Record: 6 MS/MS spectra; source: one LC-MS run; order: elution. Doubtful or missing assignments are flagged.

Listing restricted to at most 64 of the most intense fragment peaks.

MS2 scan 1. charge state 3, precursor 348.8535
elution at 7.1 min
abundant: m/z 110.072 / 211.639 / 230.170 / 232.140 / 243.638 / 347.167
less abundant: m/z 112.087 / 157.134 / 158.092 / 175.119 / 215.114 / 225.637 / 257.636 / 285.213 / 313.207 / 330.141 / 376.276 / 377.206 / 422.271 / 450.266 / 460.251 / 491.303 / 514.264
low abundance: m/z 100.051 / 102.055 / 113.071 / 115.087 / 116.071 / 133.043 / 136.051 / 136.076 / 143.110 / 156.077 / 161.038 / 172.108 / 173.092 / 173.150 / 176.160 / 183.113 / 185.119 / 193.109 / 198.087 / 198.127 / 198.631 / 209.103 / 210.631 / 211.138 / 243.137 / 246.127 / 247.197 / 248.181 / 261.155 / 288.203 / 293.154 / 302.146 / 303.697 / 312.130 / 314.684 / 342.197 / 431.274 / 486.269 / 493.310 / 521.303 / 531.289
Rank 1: unidentified

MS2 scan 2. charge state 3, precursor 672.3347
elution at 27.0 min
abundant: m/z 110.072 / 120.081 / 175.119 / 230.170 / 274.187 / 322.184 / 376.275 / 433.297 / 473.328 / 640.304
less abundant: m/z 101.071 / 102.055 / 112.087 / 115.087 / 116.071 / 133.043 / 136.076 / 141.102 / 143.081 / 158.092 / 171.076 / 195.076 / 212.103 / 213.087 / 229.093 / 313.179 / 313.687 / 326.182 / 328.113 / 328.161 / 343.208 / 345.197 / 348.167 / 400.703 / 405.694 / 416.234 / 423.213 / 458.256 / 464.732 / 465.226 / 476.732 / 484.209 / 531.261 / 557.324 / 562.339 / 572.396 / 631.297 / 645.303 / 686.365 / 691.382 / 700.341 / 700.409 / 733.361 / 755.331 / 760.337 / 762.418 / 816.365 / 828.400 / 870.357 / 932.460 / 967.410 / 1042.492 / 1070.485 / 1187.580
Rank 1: no reliable match

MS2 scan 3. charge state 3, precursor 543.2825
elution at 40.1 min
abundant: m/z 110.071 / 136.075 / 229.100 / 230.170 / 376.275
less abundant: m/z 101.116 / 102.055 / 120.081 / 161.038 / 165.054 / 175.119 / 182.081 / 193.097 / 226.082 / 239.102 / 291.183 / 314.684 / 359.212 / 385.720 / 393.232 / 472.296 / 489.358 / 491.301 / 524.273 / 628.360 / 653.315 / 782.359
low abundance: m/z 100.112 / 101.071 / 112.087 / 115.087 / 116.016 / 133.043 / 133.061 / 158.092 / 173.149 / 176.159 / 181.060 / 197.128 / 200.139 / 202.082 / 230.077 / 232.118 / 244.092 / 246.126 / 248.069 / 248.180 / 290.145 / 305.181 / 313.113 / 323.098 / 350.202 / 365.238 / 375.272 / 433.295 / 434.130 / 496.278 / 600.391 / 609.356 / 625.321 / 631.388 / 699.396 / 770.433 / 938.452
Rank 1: [+229.1629]-YMEENDQLK[+229.1629] [more likely than not, 70%]; or none of these [less likely, 30%]
Peak assignments:
ion	m/z
immonium Q	101.07
immonium E	102.06
immonium Y	136.08
intact tag	230.17
a1	365.24
y1	376.28
b1	393.23
y2	489.36
a2	496.28
b2	524.27
y3-NH3	600.39
a3	625.32
b3	653.32
b4	782.36

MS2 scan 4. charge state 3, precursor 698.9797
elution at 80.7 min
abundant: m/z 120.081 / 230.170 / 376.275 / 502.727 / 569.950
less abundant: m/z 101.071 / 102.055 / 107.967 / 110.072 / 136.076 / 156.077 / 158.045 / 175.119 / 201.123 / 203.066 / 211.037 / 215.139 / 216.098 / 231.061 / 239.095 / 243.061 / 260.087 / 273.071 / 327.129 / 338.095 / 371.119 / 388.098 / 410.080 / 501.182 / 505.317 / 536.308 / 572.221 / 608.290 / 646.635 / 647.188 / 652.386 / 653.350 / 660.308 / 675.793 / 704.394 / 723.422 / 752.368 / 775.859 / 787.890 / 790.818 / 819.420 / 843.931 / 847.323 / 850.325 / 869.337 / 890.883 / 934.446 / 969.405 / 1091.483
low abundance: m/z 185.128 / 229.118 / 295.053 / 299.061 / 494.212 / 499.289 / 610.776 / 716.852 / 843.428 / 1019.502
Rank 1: no peptide assigned

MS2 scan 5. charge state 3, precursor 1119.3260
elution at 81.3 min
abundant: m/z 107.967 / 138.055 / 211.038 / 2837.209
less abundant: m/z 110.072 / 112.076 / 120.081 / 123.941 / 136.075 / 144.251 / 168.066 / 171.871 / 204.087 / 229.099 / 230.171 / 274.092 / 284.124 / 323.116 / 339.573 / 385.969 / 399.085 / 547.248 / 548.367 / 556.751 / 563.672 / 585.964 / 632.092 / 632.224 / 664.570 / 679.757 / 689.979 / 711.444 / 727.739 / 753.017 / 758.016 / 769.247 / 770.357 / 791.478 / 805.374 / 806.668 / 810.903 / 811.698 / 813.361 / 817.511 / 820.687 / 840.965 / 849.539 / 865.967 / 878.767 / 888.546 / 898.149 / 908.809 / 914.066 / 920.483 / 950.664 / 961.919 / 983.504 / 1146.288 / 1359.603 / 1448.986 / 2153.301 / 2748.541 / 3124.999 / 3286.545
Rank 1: no reliable match

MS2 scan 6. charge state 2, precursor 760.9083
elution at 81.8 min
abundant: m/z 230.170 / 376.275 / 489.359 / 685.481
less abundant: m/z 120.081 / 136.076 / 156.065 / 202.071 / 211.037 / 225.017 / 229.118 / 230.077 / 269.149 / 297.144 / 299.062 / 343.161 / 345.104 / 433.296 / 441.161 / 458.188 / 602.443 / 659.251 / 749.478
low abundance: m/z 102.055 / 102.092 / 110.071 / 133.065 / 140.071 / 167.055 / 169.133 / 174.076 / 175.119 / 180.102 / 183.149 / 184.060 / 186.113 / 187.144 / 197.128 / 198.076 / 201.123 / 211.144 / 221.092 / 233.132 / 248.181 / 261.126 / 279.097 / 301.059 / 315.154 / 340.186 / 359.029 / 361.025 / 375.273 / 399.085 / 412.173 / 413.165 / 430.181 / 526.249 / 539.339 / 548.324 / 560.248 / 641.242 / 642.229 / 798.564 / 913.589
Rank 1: no reliable match

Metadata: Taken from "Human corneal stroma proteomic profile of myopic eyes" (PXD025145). This one is from Homo sapiens. Cross-sectional case-control study comparing the corneal stroma proteome of eyes with low versus high myopia, using lenticules removed during small incision lenticule extraction surgery. Nine eyes per group were pooled into three mixtures per group, labelled with TMT and analysed together in one multiplex split into fractions; key proteins were validated by PRM. Sample details: run type: fraction series; material: corneal stroma tissue (surgical lenticule); clinical group: myopia; tmt channels: low myopia (3 pools) and high myopia (3 pools); fraction: fraction 2. The peptides result from digestion with trypsin. Instrument = Q Exactive; fragmentation = HCD.